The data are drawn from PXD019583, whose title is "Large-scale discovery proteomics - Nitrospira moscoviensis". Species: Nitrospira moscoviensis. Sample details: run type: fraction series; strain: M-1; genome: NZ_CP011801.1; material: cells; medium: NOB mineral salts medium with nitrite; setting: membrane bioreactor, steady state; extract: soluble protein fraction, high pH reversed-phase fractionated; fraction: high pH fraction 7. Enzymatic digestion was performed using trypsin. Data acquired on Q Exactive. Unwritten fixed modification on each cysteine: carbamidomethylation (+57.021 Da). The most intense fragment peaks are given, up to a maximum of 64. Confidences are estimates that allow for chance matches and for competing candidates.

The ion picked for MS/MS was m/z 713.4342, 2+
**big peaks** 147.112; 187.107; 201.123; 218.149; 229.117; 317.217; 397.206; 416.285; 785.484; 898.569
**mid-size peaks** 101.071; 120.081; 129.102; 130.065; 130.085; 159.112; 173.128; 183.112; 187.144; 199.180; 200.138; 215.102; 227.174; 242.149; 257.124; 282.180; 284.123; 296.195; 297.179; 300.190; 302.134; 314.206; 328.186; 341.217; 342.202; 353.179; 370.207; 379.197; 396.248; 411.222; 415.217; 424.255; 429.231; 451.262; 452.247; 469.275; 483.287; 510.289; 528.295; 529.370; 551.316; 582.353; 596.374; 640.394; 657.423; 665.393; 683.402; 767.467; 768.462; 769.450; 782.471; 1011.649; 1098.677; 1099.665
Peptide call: LDVSLLQQLVVAK
Confidence: high
Modifications: none | Elemental formula: C65H116N16O19 | Bonds covered: 11 of 12 | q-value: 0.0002 | Protein match: DUF1015 domain-containing protein (NITMOv2_3738, A0A0K2GH05) | Organism: Nitrospira moscoviensis | Precursor neutral mass: 1424.854 Da | Residues the ladder does not order: L1-D2
Ions assigned: [(101.07, "imm Q"), (129.10, "y1-H2O"), (130.09, "y1-NH3"), (147.11, "y1"), (159.11, "VS-CO internal"), (187.11, "VS internal"), (199.18, "LL-CO internal"), (200.14, "y2-H2O"), (201.12, "a2"), (215.10, "DV internal"), (218.15, "y2"), (227.17, "LL internal"), (229.12, "b2"), (242.15, "LQ internal"), (257.12, "QQ internal"), (284.12, "DVS-H2O internal"), (296.20, "SLL-H2O internal"), (300.19, "a3"), (302.13, "DVS internal"), (314.21, "SLL internal"), (317.22, "y3"), (328.19, "b3"), (341.22, "QLV internal"), (370.21, "LQQ internal"), (397.21, "b4-H2O"), (415.22, "b4"), (416.29, "y4"), (469.28, "QQLV internal"), (483.29, "LLQQ internal"), (510.29, "b5-H2O"), (528.30, "b5"), (529.37, "y5"), (640.39, "y6-NH3"), (657.42, "y6"), (768.46, "y7-NH3"), (769.45, "b7"), (785.48, "y7"), (898.57, "y8"), (1011.65, "y9"), (1098.68, "y10")]